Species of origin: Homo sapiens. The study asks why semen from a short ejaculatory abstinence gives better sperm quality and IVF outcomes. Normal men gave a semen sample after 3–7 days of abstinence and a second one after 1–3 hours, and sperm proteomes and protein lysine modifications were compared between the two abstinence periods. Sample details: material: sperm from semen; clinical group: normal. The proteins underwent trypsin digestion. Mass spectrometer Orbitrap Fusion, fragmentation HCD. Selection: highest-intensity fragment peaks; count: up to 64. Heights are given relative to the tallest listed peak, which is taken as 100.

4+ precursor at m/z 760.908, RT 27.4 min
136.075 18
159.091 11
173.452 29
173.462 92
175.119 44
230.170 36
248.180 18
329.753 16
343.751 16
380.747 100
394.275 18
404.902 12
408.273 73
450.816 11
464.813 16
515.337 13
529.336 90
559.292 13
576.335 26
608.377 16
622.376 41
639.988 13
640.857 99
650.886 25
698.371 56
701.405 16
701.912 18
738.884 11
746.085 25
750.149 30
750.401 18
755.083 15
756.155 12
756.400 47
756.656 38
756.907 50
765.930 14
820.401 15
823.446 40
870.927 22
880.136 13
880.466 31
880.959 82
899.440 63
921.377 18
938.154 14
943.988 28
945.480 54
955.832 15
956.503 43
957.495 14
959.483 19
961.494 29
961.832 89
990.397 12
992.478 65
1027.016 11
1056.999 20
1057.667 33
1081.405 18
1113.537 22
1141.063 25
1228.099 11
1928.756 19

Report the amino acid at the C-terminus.
R, that is, arginine.

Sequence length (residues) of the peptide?
The peptide is 19 residues long.

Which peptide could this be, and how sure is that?
(+229.16)-K(+229.16)VELEWGTEDDEYLDK(+229.16)VER (prob. 99%)

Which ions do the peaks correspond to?
y1 (175.119), y4 2+ (380.747), y7 2+ (576.335), y8 2+ (640.857), y9 2+ (698.371), y11 2+ (820.401), y12 2+ (870.927), y13 2+ (899.440), y14 2+ (992.478), y15 2+ (1056.999), y16 2+ (1113.537), b2 2+ (343.751), b3 2+ (408.273), b4 2+ (464.813), b5 (1057.667), b5 2+ (529.336), b6 2+ (622.376), b7 2+ (650.886), b8 2+ (701.405), b9 2+ (765.930), b10 2+ (823.446), b11 2+ (880.959), b12 2+ (945.480), b13 2+ (1027.016), b15 2+ (1141.063), b16 3+ (880.136), precursor-H2O 4+ (756.400), precursor-NH3 4+ (756.656), Y immonium (136.075), W immonium (159.091), cleaved tag (230.170), b8 2+ isotope (701.912), precursor-NH3 4+ isotope (756.907), b16 3+ isotope (880.466)